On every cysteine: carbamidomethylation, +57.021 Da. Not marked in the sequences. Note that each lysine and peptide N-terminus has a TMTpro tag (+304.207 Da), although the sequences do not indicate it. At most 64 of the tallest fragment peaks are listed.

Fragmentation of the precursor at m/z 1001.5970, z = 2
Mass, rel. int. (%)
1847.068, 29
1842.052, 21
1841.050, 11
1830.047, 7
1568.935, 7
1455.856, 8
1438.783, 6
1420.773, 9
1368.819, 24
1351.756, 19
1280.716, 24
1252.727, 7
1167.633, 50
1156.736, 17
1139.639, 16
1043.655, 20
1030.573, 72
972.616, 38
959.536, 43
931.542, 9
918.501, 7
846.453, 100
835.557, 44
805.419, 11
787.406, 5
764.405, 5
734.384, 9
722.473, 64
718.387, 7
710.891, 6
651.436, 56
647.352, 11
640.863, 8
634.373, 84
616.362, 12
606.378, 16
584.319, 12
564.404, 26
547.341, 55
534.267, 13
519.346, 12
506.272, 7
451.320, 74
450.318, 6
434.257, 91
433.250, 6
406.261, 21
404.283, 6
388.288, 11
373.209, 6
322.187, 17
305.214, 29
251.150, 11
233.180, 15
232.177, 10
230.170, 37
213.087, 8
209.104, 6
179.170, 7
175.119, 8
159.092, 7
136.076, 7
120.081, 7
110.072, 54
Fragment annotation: 451.32 (y1), 564.40 (y2), 651.44 (y3), 722.47 (y4), 835.56 (y5), 972.62 (y6), 1043.66 (y7), 1156.74 (y8), 1368.82 (y10), 1455.86 (y11), 1568.94 (y12), 434.26 (b1), 547.34 (b2), 634.37 (b3), 846.45 (b5), 959.54 (b6), 1030.57 (b7), 1167.63 (b8), 584.32 (b8++), 1280.72 (b9), 640.86 (b9++), 1351.76 (b10), 1438.78 (b11), 616.36 (b3-H2O), 1420.77 (b11-H2O), 710.89 (b11-H2O++), 406.26 (a1), 519.35 (a2), 606.38 (a3), 931.54 (a6), 1139.64 (a8), 1252.73 (a9), 209.10 (int. AH), 213.09 (int. PD), 251.15 (int. HL), 322.19 (int. IAH), 534.27 (int. PDIAH), 647.35 (int. PDIAHL), 110.07 (imm H), 305.21 (intact tag)
Proposed peptide: ELSPDIAHLASLK - 99%
Modifications: only the fixed ones; Monoisotopic mass: 2001.1756 Da; Precursor mass error: +1.9 ppm; Share of listed intensity explained: 83%; Backbone bonds with an ion: 11 of 12; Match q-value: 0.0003; From protein: Leucine-rich repeat-containing protein 47 (LRRC47, Q8N1G4); Position in protein: 193-205

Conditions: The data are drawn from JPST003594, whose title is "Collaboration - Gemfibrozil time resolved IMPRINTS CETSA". The biological source of the sample is Homo sapiens. Sample conditions: strain: PC3; fraction: 12. enzyme=trypsin. Acquisition details: instrument Q Exactive, fragmentation HCD.